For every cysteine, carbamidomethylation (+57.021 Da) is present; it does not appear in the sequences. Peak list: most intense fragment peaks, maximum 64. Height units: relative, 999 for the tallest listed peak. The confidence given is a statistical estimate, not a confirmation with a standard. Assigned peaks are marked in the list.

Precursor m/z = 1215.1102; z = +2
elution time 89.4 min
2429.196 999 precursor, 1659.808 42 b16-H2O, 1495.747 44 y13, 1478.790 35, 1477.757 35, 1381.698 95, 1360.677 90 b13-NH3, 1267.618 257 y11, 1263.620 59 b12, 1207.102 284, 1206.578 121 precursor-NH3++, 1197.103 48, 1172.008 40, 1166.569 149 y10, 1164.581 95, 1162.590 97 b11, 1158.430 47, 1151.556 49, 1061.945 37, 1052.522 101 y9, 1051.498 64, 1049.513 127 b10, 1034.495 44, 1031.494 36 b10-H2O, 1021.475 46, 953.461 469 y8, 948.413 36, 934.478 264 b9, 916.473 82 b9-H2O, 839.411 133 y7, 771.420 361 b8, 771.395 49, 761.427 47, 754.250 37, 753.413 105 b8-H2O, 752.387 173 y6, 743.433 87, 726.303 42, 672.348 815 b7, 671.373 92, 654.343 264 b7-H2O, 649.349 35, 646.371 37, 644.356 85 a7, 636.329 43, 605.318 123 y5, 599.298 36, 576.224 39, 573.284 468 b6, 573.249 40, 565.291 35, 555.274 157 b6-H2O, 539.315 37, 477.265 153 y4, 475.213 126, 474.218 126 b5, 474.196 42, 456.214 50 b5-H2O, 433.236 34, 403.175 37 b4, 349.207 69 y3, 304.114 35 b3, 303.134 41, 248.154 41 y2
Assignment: DSTVAVVVYDITNVNSFQQTTK (0.99)
Modifications: none
Chemical formula: C106H169N27O38
Explained intensity: 77%
Backbone bonds with an ion: 18 of 21
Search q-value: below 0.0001
From protein: RAB6A, member RAS onco family (RAB6A, A0A3Q1MBS7)
Position in protein: 85-106
Organism: Bos taurus
Observed mass: 2428.206 Da

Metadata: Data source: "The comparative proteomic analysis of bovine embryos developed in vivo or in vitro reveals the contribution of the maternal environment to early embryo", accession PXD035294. organism=Bos taurus. Sample details: material: pool of 4 embryos; time: 4-6 cell stage. The protease used was trypsin. Instrument used: timsTOF.